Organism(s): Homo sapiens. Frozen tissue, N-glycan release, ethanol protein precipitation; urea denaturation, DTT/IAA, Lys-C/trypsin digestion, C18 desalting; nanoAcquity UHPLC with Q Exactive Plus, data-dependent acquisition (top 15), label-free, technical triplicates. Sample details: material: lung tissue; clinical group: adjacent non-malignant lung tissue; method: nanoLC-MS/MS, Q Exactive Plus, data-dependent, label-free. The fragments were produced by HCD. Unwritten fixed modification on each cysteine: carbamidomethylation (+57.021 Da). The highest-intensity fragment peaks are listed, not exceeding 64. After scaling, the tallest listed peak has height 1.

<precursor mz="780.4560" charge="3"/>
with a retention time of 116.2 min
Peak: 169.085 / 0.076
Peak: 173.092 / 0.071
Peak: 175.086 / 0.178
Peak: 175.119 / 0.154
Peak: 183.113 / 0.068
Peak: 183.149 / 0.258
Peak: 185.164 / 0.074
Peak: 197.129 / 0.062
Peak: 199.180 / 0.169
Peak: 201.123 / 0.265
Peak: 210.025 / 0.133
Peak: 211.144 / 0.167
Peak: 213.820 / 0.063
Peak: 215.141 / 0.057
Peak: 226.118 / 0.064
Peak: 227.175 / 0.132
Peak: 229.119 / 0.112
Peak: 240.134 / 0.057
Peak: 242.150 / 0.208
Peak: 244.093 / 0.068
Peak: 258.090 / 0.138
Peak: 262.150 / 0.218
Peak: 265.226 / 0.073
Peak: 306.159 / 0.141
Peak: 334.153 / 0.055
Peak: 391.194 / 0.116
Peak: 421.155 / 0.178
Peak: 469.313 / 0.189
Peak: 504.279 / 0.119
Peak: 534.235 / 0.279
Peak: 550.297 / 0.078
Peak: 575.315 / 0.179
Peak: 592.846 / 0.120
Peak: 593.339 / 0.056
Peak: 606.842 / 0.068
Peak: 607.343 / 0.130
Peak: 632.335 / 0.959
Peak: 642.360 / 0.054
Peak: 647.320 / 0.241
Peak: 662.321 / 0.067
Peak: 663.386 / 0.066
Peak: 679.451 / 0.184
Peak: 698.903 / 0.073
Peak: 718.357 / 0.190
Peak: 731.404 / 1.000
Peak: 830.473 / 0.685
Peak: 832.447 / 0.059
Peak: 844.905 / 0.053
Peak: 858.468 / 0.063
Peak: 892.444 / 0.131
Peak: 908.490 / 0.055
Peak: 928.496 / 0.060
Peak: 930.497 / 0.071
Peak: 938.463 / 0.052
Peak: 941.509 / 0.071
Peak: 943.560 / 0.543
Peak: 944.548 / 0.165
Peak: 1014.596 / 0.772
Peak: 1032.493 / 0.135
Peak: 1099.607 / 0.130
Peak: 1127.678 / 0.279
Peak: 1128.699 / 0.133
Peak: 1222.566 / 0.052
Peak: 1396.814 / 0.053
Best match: IQKVPIPCYLIALVVGALESR
Certainty: very strong
PTMs: only the fixed ones | Intensity explained: 72% | Bond coverage: 15 of 20 | Protein: Leukotriene A-4 hydrolase (LTA4H, P09960) | Precursor neutral mass: 2338.346 Da
Marked peaks:
175.119 y1+
183.149 PI-CO internal
197.129 VP internal
199.180 LI-CO internal
211.144 PI internal
227.175 LI internal
242.150 b2+
258.090 PC internal
262.150 y2+
391.194 y3+
421.155 PCY internal
469.313 b4+
504.279 y4+
534.235 IPCY internal
550.297 b9++
575.315 y5+
606.842 b10++
632.335 y6+
647.320 PCYLI internal
663.386 b11++
679.451 b6+
698.903 b12++
718.357 PCYLIA internal
731.404 y7+
830.473 y8+
943.560 y9+
1014.596 y10+
1099.607 b9+
1127.678 y11+
1396.814 b12+